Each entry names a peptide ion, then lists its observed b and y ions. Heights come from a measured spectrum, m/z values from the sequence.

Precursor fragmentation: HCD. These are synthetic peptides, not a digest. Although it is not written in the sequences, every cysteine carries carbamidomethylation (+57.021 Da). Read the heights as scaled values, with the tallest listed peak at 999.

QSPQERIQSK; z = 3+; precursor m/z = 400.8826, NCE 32
147.113	140	y1
216.098	50	b2
234.145	200	y2
313.151	20	b3
316.198	70	y5++
362.203	30	y3
380.719	200	y6++
420.222	70	b7++
444.749	340	y7++
493.275	999	y8++
527.767	110	b9++
536.791	90	y9++
631.389	50	y5
760.431	160	y6
839.437	70	b7
888.490	160	y7

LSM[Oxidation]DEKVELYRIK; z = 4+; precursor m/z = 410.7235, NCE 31
147.113	340	y1
201.123	240	b2
260.197	160	y2
290.184	60	y4++
346.726	230	y5++
350.222	20	y8+++
393.236	50	y9+++
416.298	150	y3
431.578	30	y10+++
460.782	200	y7++
463.186	60	b4
474.721	20	b8++
480.590	150	y11+++
509.601	529	y12+++
524.829	250	y8++
579.361	629	y4
589.351	240	y9++
646.864	999	y10++
690.845	30	b11++
692.445	519	y5
720.382	130	y11++
821.488	460	y6
920.556	220	y7

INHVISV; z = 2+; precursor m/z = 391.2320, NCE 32
118.086	460	y1
205.118	539	y2
228.134	30	b2
365.193	999	b3
464.262	589	b4
577.346	110	b5
664.378	50	b6

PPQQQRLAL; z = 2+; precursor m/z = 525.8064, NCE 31
132.102	60	y1
195.113	50	b2
203.139	50	y2
323.171	30	b3
368.198	80	b6++
424.741	50	b7++
428.754	30	y7++
451.230	20	b4
460.259	140	b8++
472.324	40	y4
477.280	999	y8++
579.289	20	b5
600.383	100	y5
728.441	320	y6
856.500	300	y7
953.553	709	y8

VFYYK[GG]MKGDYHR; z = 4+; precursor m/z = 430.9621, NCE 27
156.593	10	y2++
175.119	90	y1
238.124	100	y3++
247.144	110	b2
312.178	50	y2
324.148	10	y5++
388.196	30	y6++
437.880	90	y9+++
453.716	70	y7++
475.241	120	y3
492.235	270	y10+++
541.258	70	y11+++
566.286	20	b8++
574.785	490	y8++
590.268	40	y4
647.290	220	y5
656.317	999	y9++
737.848	280	y10++
775.385	90	y6
906.425	120	y7

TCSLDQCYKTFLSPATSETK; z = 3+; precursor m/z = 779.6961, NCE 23
147.113	10	y1
248.160	50	y2
262.086	500	b2
349.118	90	b3
367.190	170	y7++
410.706	60	y8++
462.202	20	b4
464.235	20	y4
565.283	30	y5
577.229	70	b5
578.742	20	b9++
629.266	150	b10++
636.320	20	y6
655.354	60	y12++
702.800	160	b11++
705.287	20	b6
733.373	529	y7
736.885	20	y13++
759.342	190	b12++
802.858	140	b13++
816.901	30	y14++
820.405	599	y8
865.318	20	b7
880.930	140	y15++
933.489	400	y9
938.443	290	y16++
994.985	190	y17++
1028.381	30	b8
1038.501	999	y18++
1080.557	80	y10
1181.605	90	y11

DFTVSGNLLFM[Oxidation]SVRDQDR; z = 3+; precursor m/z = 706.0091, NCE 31
175.119	110	y1
263.103	240	b2
364.150	180	b3
418.204	110	y3
463.219	20	b4
533.231	10	y4
550.251	10	b5
585.272	50	y9++
641.814	80	y10++
698.356	40	y11++
755.378	50	y12++
783.888	300	y13++
827.404	999	y14++
876.939	360	y15++
927.462	340	y16++

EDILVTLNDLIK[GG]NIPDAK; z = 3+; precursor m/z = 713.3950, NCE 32
147.113	50	y1
218.150	270	y2
245.077	500	b2
329.182	30	y6++
333.177	60	y3
358.161	370	b3
430.230	999	y4
450.251	40	y7++
471.245	100	b4
506.793	30	y8++
543.314	110	y5
563.335	30	y9++
570.313	30	b5
620.848	30	y10++
657.357	230	y6
671.361	20	b6
677.870	80	y11++
734.412	60	y12++
784.936	130	y13++
834.470	90	y14++
891.012	40	y15++
899.495	280	y7
1012.579	170	y8
1125.663	80	y9
1240.690	80	y10
1354.733	100	y11
1467.817	20	y12
1568.864	20	y13